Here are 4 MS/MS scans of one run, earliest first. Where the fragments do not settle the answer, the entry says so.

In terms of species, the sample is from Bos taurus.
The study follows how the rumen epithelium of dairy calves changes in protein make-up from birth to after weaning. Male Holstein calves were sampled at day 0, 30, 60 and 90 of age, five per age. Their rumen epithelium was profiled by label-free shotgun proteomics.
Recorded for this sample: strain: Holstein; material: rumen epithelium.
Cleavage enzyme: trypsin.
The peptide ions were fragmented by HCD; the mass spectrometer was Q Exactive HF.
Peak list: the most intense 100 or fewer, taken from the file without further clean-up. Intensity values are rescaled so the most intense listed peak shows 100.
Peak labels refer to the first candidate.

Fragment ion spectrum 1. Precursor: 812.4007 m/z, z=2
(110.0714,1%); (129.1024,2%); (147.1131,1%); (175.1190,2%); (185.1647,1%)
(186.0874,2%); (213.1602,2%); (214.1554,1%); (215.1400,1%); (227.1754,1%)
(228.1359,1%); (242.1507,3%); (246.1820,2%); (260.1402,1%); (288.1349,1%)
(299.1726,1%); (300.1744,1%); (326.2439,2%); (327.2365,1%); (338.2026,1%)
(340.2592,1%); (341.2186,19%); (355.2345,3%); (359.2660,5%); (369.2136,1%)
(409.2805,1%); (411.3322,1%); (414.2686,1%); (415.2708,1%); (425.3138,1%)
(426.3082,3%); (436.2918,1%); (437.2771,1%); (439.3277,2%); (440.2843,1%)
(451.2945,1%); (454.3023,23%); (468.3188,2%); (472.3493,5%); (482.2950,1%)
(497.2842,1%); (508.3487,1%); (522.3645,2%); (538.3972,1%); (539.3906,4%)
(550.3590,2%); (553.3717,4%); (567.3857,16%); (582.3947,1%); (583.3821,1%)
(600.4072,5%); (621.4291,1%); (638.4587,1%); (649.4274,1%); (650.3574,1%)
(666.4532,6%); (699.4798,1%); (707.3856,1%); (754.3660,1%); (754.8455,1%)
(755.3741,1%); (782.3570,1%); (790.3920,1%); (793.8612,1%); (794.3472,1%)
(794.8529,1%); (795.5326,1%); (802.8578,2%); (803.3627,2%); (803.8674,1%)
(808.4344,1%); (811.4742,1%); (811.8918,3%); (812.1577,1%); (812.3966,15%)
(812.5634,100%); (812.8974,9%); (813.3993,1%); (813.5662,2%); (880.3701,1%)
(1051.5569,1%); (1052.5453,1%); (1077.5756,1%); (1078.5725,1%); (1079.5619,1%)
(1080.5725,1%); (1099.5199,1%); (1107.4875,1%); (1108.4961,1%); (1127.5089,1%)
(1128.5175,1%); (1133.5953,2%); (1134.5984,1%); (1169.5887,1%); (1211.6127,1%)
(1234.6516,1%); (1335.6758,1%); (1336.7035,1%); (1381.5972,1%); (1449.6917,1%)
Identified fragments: none made
Possible sequences: no confident match

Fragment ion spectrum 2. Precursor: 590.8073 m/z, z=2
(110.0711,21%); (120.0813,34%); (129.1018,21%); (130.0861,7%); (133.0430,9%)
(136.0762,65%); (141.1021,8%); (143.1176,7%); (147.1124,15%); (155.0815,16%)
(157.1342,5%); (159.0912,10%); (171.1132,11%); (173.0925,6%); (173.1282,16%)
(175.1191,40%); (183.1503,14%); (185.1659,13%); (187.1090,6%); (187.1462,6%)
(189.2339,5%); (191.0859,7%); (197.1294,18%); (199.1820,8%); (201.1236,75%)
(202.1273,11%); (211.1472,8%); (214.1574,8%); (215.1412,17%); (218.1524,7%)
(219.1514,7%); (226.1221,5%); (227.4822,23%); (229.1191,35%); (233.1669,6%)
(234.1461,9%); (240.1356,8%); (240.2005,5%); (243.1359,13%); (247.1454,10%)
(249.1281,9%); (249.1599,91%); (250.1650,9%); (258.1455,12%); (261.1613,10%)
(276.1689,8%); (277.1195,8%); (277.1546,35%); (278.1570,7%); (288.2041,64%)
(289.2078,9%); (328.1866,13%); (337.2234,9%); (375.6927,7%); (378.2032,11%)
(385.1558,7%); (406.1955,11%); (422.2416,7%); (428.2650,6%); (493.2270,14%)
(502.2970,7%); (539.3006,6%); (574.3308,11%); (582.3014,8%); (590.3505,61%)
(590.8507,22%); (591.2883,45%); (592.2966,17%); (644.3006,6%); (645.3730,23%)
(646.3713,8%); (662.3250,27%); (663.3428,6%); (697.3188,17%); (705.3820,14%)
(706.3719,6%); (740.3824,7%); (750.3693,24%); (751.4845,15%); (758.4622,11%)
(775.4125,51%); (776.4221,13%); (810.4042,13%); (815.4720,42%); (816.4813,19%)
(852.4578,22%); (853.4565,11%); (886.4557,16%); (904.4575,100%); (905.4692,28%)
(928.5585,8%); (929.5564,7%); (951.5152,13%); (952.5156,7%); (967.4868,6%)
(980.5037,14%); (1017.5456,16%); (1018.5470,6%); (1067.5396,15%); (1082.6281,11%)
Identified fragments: imm. C(cam) at 133.0430 | imm. Y at 136.0762 | y1 at 175.1191 | y4-17^2 at 243.1359 | a2 at 249.1599 | a2 isotope at 250.1650 | b2 at 277.1546 | b2 isotope at 278.1570 | y2 at 288.2041 | y2 isotope at 289.2078 | a3 at 378.2032 | b3 at 406.1955 | y4 at 502.2970 | p-17^2 at 582.3014 | y5 at 662.3250 | y6 at 775.4125 | y6 isotope at 776.4221 | y7-18 at 886.4557 | y7 at 904.4575 | y8 at 1017.5456 | y8 isotope at 1018.5470
Possible sequences:
1. YLELC(cam)VDLR (95%)
Another precursor seems to contribute: DIVFLVDGSSK (2+), giving y1 at 147.1124 | b2 at 229.1191 | y2 at 234.1461 | b3 at 328.1866 | y5 at 493.2270 | y6 at 592.2966 | y7 at 705.3820 | y9 at 951.5152

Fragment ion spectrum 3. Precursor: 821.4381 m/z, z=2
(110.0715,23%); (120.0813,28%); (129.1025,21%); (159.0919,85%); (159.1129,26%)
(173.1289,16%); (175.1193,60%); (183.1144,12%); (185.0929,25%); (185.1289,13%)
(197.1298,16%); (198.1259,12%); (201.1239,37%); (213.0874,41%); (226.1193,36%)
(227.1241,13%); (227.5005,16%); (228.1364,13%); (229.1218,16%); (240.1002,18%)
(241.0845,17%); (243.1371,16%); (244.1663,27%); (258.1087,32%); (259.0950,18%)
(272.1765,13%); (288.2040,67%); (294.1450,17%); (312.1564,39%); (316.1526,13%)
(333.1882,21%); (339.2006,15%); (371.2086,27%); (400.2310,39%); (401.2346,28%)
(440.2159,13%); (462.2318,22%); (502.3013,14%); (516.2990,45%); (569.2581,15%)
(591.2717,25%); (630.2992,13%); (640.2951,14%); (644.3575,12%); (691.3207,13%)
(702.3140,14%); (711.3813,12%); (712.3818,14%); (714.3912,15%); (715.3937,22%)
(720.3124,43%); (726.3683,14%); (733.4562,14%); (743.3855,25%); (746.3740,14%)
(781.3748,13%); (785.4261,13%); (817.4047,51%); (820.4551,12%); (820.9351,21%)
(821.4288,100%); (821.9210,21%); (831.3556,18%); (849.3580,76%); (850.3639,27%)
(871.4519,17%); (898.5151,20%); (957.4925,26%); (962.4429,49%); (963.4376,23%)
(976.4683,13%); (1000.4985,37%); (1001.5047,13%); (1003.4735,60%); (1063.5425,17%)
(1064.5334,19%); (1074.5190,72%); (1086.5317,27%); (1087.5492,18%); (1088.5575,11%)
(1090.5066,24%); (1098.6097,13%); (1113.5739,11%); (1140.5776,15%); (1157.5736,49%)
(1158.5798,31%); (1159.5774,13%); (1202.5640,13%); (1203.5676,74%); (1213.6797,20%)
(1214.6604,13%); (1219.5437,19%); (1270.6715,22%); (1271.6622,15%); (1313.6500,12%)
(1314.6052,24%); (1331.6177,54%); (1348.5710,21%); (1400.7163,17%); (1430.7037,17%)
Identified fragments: imm. W at 159.0919 | y1 at 175.1193 | b2 at 185.1289 | y2 at 288.2040 | b3 at 371.2086 | y3-18 at 401.2346 | y4 at 516.2990 | y5 at 644.3575 | y6 at 715.3937 | p^2 at 820.9351 | y8 at 957.4925 | y9 at 1086.5317 | y10 at 1157.5736 | y10 isotope at 1158.5798 | y10 2nd isotope at 1159.5774 | y11 at 1270.6715
Possible sequences:
1. ALWLAENQAQPMLR picked at isotope +1 (90%)
Another precursor seems to contribute: KMQQNIQELEEQLEEEESAR (3+), giving y3 at 333.1882 | y4 at 462.2318 | y5 at 591.2717 | y6 at 720.3124 | b6 at 743.3855 | y7 at 849.3580 | b7 at 871.4519 | y8 at 962.4429 | y9 at 1090.5066 | b9 at 1113.5739 | y10 at 1219.5437

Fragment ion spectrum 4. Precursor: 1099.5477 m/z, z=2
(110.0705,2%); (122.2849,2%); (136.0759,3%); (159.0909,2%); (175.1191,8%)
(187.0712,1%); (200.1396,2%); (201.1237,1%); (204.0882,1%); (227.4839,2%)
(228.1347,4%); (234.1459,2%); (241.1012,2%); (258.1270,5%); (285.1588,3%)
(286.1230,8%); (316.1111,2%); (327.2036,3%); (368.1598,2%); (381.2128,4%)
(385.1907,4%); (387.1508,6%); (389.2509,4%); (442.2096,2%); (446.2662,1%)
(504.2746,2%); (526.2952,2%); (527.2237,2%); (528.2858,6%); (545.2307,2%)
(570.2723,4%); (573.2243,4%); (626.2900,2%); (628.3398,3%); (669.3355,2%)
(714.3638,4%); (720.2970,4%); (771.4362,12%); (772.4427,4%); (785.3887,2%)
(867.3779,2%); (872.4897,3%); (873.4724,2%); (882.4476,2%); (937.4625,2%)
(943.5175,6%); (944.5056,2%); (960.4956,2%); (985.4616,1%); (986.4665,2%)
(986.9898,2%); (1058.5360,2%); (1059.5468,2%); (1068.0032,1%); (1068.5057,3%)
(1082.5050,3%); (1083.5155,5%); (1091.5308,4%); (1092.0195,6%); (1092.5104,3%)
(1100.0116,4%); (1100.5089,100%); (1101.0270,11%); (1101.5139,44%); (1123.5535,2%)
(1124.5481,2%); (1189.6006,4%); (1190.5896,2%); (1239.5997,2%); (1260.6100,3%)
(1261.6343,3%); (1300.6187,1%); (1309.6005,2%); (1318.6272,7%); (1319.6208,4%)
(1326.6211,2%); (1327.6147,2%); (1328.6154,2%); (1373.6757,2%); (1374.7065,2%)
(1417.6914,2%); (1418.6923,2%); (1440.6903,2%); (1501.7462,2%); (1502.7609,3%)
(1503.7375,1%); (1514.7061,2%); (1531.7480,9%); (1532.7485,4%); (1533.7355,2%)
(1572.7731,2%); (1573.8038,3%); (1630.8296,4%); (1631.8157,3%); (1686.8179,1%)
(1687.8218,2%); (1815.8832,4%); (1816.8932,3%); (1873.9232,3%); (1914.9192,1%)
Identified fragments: none made
Possible sequences: no reliable match